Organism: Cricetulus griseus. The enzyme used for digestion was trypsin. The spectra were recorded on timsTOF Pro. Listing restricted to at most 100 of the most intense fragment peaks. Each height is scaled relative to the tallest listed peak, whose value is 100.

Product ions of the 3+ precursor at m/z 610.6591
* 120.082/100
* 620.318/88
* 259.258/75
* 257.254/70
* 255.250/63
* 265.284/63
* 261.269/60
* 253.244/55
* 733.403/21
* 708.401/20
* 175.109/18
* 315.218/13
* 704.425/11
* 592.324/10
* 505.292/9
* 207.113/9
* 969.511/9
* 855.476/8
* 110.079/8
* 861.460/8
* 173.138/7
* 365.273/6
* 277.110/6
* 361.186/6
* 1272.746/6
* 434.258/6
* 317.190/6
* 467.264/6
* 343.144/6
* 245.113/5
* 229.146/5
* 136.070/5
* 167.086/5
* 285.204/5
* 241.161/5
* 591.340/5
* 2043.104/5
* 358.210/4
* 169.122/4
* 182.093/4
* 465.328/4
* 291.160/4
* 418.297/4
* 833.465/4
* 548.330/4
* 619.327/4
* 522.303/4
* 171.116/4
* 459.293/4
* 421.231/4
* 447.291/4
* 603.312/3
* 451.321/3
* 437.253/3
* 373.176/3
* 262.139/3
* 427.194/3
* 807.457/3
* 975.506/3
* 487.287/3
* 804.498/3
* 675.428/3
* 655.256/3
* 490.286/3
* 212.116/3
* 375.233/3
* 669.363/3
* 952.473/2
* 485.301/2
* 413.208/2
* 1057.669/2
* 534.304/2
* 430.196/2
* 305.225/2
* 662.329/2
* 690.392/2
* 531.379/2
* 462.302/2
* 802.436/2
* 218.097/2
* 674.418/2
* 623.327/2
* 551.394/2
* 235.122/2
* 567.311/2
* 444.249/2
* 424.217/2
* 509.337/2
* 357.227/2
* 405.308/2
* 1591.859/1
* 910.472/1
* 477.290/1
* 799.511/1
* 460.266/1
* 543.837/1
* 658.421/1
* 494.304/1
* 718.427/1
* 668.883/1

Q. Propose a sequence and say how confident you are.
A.
1) [TMTpro]-EADIQNFVSFISR [confident]

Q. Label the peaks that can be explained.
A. immonium F at 120.08 | y3-H2O at 357.23 | y3-NH3 at 358.21 | internal NFV at 361.19 | y3 at 375.23 | b1 at 434.26 | b2 at 505.29 | y4 at 522.30 | a3 at 592.32 | b3 at 620.32 | y6-H2O at 690.39 | y6 at 708.40 | b4 at 733.40 | a5 at 833.47 | y7 at 855.48 | b5 at 861.46 | y8 at 969.51 | b6 at 975.51

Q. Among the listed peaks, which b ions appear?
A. b1, b2, b3, b4, b5 and b6.

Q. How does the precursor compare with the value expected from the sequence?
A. With a calculated m/z of 610.6621, the error comes to -4.9 ppm.